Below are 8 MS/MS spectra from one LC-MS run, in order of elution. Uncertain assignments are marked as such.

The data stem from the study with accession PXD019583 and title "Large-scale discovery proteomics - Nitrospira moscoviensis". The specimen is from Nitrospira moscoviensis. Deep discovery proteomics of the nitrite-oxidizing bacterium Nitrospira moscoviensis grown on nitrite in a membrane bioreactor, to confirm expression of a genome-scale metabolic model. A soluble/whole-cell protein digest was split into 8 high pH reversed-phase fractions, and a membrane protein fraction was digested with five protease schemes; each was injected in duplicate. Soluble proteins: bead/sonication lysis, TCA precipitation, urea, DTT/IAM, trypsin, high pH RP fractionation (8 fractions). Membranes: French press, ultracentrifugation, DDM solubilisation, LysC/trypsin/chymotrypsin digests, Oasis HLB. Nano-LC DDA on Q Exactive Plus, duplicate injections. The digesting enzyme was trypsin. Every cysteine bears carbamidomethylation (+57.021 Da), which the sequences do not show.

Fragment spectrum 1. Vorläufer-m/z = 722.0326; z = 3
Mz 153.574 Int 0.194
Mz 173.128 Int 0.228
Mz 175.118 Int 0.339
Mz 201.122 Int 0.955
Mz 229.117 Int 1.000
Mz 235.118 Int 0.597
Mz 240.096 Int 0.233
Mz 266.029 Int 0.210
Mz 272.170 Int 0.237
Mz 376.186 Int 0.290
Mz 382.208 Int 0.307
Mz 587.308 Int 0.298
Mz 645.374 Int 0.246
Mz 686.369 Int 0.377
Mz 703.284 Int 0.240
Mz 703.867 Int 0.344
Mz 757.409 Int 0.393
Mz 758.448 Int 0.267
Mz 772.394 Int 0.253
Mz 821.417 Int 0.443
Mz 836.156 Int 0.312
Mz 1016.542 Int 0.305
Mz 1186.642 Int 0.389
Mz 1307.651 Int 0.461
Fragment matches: 175.118 [y1], 587.308 [y5], 686.369 [y6], 757.409 [y7], 1307.651 [y12], 703.867 [y13(2+)], 772.394 [y14(2+)], 229.117 [b2], 376.186 [b3], 201.122 [a2], 235.118 [int(PH)]
Suggested sequence: DLFFPHVGLENHAVGHAFR with an M+1 precursor, 0.99
Organism: Nitrospira moscoviensis
Observed mass: 2163.076 Da (M+1 peak)

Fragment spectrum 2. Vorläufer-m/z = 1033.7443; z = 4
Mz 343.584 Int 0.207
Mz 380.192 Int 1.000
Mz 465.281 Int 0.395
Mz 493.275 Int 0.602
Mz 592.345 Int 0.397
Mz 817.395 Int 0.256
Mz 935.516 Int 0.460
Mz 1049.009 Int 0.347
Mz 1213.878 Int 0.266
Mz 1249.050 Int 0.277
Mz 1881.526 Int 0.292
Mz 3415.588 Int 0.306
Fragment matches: 935.516 [y9], 380.192 [b3], 493.275 [b4], 592.345 [b5], 465.281 [a4]
Suggested sequence: IEHLVYASSSSVYGGNTHMPFSIHDNVDHPVSLYAASK with an M+2 precursor, 0.55
Observed mass: 4130.948 Da (M+2 peak)

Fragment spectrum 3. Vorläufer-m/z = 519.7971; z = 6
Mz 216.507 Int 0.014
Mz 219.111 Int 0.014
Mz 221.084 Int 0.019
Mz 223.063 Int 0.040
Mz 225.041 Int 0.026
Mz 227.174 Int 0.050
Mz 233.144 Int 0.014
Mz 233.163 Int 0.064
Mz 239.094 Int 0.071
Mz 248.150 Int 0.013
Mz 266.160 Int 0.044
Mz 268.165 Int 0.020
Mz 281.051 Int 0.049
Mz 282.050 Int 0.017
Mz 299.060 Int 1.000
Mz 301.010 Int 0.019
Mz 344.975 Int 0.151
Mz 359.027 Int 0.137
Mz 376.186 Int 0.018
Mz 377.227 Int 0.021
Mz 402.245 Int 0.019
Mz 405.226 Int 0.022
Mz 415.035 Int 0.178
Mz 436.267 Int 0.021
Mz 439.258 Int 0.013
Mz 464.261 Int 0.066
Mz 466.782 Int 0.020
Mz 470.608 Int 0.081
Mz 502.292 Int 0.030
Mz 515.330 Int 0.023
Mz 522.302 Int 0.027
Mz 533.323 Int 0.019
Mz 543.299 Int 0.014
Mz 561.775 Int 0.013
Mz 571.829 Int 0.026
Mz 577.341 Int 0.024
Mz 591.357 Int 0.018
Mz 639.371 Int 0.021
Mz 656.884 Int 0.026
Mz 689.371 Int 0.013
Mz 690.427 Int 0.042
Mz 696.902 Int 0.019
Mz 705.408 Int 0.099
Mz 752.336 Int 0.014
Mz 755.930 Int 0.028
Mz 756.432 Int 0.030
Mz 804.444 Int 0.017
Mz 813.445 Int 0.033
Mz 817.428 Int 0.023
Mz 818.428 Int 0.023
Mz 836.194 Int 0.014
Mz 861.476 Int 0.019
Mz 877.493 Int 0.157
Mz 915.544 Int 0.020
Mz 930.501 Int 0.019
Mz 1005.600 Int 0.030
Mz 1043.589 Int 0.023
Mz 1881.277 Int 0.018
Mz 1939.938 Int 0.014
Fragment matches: 402.245 [y3], 515.330 [y4], 877.493 [y7], 439.258 [y7(2+)], 1005.600 [y8], 571.829 [y9(2+)], 656.884 [y11(2+)], 705.408 [y12(2+)], 470.608 [y12(3+)], 755.930 [y13(2+)], 813.445 [y14(2+)], 227.174 [b2], 591.357 [b6], 690.427 [b7], 915.544 [b10], 1043.589 [b11], 522.302 [b11(2+)], 696.902 [y12-NH3(2+)], 804.444 [y14-H2O(2+)], 861.476 [y15-NH3(2+)], 268.165 [int(PGL)], 376.186 [int(FLD)], 405.226 [int(AHVP)], 436.267 [int(GLHK)], 756.432 [y13(2+) isotope]
Suggested sequence: ILGVAHVPGAQIAFLDTPGLHKPQHLLNR with an M+1 precursor, 0.99
Organism: Nitrospira moscoviensis
Observed mass: 3112.739 Da (M+1 peak)

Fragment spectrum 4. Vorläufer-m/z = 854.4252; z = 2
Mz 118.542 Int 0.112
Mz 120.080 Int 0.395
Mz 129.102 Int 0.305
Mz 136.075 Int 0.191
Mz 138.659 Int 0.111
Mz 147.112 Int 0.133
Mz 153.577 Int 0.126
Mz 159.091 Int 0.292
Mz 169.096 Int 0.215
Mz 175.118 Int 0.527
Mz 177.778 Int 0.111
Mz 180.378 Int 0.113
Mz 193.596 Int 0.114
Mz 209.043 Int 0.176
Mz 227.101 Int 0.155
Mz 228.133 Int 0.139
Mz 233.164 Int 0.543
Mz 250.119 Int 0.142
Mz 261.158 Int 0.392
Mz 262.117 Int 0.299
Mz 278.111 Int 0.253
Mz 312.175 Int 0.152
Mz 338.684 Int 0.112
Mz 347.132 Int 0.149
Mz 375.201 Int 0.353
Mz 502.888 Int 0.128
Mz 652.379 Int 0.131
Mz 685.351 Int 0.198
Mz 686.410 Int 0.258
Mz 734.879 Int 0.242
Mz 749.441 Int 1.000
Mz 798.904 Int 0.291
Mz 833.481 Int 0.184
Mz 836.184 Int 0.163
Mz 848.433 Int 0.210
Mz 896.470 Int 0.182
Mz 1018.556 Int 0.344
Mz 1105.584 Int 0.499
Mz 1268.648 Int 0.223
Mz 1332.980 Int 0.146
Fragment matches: 175.118 [y1], 312.175 [y2], 652.379 [y5], 749.441 [y6], 896.470 [y7], 261.158 [b2], 375.201 [b3], 1018.556 [y8-CH4SO], 1105.584 [y9-CH4SO], 1268.648 [y10-CH4SO], 233.164 [a2], 228.133 [int(LN)], 250.119 [int(NY-CO)], 262.117 [int(FN)], 278.111 [int(NY)], 120.080 [imm F], 136.075 [imm Y], 159.091 [imm W]
Suggested sequence: IFNYSWM[Oxidation]PLNLHR with an M+1 precursor, 0.99
Organism: Nitrospira moscoviensis
Observed mass: 1706.836 Da (M+1 peak)

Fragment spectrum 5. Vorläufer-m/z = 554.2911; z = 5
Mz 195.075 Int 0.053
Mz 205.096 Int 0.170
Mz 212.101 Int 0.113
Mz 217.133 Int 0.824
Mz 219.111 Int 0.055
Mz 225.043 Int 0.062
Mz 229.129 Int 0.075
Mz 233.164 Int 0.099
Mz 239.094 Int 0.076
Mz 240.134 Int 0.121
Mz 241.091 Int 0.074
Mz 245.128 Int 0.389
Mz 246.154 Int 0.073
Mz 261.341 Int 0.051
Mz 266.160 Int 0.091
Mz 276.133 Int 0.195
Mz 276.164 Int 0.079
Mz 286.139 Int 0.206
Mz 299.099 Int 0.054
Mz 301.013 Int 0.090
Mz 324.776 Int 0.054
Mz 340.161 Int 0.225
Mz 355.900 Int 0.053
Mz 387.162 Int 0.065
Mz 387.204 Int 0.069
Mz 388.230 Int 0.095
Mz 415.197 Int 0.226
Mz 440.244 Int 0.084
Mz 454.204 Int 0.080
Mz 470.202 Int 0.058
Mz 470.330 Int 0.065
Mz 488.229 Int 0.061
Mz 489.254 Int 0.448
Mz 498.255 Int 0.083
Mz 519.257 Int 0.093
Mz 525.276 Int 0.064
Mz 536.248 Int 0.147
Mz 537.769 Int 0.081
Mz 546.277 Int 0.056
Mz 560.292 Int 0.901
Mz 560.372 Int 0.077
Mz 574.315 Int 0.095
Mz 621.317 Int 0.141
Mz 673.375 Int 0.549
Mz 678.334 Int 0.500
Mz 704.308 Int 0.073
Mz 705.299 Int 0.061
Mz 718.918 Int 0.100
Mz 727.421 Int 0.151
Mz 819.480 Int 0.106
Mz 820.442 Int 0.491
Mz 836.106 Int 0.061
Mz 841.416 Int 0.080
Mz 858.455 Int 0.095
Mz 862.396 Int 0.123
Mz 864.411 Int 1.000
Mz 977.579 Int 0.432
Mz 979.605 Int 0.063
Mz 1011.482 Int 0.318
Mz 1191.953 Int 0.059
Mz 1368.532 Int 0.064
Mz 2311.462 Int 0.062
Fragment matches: 440.244 [y3], 977.579 [y8], 727.421 [y12(2+)], 819.480 [y14(2+)], 387.162 [b3], 718.918 [y12-NH3(2+)], 704.308 [b6-H2O]
Suggested sequence: WEAAYTAMGFALPNHKPLTLLQHR with an M+2 precursor, 0.60
Observed mass: 2766.419 Da (M+2 peak)

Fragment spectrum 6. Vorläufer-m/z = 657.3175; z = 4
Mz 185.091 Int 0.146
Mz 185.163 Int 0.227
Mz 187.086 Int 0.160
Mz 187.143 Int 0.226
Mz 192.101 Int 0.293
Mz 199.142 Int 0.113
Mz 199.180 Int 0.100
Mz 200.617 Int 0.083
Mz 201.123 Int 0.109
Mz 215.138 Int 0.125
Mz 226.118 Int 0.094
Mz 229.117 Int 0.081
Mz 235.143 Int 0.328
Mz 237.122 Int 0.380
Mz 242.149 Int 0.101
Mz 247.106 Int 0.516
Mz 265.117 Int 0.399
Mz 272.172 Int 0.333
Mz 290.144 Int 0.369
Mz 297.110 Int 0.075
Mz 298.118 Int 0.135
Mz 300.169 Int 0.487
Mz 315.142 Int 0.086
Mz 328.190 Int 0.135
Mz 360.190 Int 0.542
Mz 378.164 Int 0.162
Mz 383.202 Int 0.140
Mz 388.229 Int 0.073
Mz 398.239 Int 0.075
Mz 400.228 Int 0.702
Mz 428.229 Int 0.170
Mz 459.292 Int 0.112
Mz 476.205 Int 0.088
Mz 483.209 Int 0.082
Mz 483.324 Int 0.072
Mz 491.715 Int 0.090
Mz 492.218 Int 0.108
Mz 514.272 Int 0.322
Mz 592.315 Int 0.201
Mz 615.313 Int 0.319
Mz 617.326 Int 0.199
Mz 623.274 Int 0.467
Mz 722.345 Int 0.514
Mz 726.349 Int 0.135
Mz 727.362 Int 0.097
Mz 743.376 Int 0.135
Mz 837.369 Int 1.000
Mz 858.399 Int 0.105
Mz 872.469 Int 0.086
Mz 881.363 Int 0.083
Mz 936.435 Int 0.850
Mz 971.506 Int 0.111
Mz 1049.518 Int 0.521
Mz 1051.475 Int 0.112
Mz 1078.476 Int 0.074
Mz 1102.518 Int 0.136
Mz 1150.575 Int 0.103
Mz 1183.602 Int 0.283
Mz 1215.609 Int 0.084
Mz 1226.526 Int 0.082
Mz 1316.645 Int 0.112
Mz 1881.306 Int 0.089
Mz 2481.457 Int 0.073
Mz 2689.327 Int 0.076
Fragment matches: 400.228 [y3], 200.617 [y3(2+)], 514.272 [y4], 615.313 [y5], 743.376 [y6], 858.399 [y7], 971.506 [y8], 1102.518 [y9], 1215.609 [y10], 1316.645 [y11], 727.362 [y12(2+)], 300.169 [b2], 428.229 [b3], 383.202 [y3-NH3], 726.349 [y6-NH3], 272.172 [a2], 226.118 [int(PGA)]
Suggested sequence: LWQPGAGGMCLHTIMLDQTNPQR with an M+2 precursor, 0.99
Organism: Nitrospira moscoviensis
Observed mass: 2625.241 Da (M+2 peak)

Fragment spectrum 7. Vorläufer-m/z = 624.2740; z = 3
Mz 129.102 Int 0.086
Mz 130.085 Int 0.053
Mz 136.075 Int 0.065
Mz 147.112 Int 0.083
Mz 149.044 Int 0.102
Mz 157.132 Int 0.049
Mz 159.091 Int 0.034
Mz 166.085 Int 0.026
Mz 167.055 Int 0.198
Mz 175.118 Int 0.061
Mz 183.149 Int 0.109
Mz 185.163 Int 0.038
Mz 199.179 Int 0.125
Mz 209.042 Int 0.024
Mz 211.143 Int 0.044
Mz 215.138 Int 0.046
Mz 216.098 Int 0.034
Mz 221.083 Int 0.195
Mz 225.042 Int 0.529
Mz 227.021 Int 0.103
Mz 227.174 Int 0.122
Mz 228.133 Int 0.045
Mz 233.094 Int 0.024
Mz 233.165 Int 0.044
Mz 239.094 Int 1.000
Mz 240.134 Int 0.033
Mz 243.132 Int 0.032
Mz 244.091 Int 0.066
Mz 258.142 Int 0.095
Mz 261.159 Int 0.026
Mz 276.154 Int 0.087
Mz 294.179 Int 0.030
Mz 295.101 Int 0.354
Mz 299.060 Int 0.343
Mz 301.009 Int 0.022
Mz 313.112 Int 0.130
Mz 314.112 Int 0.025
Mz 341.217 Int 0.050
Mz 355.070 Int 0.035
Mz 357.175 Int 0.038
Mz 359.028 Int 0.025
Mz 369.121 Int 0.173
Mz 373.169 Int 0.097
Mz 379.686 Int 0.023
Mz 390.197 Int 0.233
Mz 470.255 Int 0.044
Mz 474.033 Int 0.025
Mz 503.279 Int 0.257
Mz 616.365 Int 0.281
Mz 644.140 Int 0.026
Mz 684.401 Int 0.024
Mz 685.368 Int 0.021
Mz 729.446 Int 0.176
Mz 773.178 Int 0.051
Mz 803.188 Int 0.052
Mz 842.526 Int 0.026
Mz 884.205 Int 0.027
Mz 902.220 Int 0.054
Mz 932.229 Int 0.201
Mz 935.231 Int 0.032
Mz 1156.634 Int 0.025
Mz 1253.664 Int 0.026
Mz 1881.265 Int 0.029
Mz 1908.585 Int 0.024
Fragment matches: 147.112 [y1], 276.154 [y2], 390.197 [y3], 503.279 [y4], 616.365 [y5], 729.446 [y6], 842.526 [y7], 474.033 [b3], 803.188 [b6], 932.229 [b7], 129.102 [y1-H2O], 130.085 [y1-NH3], 258.142 [y2-H2O], 373.169 [y3-NH3], 341.217 [int(LIN)], 357.175 [int(INE)], 470.255 [int(LINE)]
Suggested sequence: MECSLEEPLILINEK, carrying an iron(III) ion in place of three protons (+52.911 Da) at an undetermined site, 0.90
Organism: Nitrospira moscoviensis
Observed mass: 1869.800 Da

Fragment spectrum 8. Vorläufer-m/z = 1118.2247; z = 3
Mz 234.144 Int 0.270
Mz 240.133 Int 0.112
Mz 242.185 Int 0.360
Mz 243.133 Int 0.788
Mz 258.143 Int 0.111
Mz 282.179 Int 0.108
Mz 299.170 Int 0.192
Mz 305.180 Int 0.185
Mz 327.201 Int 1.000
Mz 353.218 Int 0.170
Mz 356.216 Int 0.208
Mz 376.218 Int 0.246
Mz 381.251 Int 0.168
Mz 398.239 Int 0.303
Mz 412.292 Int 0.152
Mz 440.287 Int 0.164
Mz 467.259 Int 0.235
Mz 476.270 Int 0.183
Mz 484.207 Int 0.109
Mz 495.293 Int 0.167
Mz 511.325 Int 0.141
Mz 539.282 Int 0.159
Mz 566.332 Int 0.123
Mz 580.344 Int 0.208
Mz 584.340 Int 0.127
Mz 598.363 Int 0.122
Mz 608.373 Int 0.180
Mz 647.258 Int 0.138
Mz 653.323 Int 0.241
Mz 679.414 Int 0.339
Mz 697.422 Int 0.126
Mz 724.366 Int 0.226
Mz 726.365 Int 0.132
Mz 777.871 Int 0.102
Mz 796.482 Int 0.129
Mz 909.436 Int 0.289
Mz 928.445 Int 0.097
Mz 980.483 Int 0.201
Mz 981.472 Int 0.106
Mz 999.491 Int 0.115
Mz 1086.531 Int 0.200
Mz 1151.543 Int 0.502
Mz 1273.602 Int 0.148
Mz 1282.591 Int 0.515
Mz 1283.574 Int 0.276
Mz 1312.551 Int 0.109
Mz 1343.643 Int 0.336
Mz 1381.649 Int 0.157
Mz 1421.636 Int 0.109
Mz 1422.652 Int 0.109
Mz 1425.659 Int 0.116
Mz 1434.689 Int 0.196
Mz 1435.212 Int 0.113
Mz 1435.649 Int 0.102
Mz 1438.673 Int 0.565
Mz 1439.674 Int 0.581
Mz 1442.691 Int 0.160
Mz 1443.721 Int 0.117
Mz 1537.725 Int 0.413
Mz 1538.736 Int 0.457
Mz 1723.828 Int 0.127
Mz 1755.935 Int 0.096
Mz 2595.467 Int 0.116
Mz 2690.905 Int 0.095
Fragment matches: 476.270 [y4], 726.365 [y6], 928.445 [y8], 999.491 [y9], 1086.531 [y10], 1343.643 [y12], 1442.691 [y13], 1434.689 [y25(2+)], 243.133 [b2], 356.216 [b3], 1538.736 [b27(2+)], 258.143 [y2-H2O], 981.472 [y9-H2O], 1425.659 [y25-H2O(2+)], 234.144 [b4-NH3(2+)], 282.179 [b5-H2O(2+)]
Suggested sequence: IELKPEQEYIVDN[Deamidated]SHLVAWSATTSYSIEK with an M+1 precursor, 0.60; else IELKPEQEYIVDNSHLVAWSATTSYSIEK with an M+2 precursor, 0.15; else IELKPEQ[Deamidated]EYIVDNSHLVAWSATTSYSIEK with an M+1 precursor, 0.15
The extra dalton could be deamidation or an isotope peak.
Organism: Nitrospira moscoviensis
Observed mass: 3351.652 Da (M+1 peak)